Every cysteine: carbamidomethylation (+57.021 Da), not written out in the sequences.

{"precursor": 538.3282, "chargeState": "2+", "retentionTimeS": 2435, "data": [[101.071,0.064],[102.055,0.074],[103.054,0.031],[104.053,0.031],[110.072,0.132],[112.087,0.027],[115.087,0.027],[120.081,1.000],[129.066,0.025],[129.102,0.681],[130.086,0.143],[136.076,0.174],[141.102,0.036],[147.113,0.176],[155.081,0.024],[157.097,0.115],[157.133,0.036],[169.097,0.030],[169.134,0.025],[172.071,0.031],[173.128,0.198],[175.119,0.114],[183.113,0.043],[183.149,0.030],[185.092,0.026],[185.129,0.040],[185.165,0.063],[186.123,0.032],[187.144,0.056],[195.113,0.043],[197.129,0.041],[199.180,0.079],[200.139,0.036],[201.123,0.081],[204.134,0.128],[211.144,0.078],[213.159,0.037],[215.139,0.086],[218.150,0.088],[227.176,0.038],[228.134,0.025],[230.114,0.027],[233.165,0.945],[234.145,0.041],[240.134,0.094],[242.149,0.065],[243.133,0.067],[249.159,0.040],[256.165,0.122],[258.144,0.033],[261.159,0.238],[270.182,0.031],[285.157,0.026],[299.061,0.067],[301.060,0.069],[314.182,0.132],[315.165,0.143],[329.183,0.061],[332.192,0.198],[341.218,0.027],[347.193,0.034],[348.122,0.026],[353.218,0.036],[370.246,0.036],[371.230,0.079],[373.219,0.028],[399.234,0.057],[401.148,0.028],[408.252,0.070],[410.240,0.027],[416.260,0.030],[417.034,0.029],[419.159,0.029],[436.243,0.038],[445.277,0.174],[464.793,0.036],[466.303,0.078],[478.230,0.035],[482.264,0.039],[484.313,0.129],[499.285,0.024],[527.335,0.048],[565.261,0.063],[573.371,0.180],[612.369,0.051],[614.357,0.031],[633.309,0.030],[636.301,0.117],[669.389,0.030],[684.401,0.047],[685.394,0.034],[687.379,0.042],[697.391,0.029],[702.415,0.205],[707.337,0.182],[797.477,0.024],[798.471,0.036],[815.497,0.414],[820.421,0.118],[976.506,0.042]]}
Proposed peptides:
- FILEKIQGK (99%)
Modified residues: none
Formula: C51H86N12O13
Calculated monoisotopic mass: 1074.6437 Da
Precursor error: -1.7 ppm
Matched intensity: 63%
Cleavages seen: 8 of 8
Neutral mass: 1074.642 Da
Labelled peaks:
101.07	Imm-Q
102.06	Imm-E
120.08	Imm-F
129.10	y1-H2O
130.09	y1-NH3
147.11	y1
186.12	y2-H2O
199.18	int. IL-CO
204.13	y2
215.14	int. LE-CO
227.18	int. IL
233.17	a2
240.13	int. EK-H2O
242.15	int. IQ
243.13	int. LE
258.14	int. EK
261.16	b2
314.18	y3-H2O
315.17	y3-NH3
332.19	y3
353.22	int. LEK-H2O
370.25	int. KIQ
371.23	int. LEK
408.25	y7++
445.28	y4
464.79	y8++
484.31	int. ILEK
499.29	int. EKIQ
573.37	y5
614.36	b5-NH3
684.40	y6-H2O
685.39	y6-NH3
702.42	y6
798.47	y7-NH3
815.50	y7

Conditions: The sample was prepared from Homo sapiens. Recorded for this sample: material: peripheral blood mononuclear cells; treatment: inflammatory stimulation; extract: nuclear proteins; method: Q Exactive LC-MS/MS. The digestion used trypsin. The fragments were produced by HCD.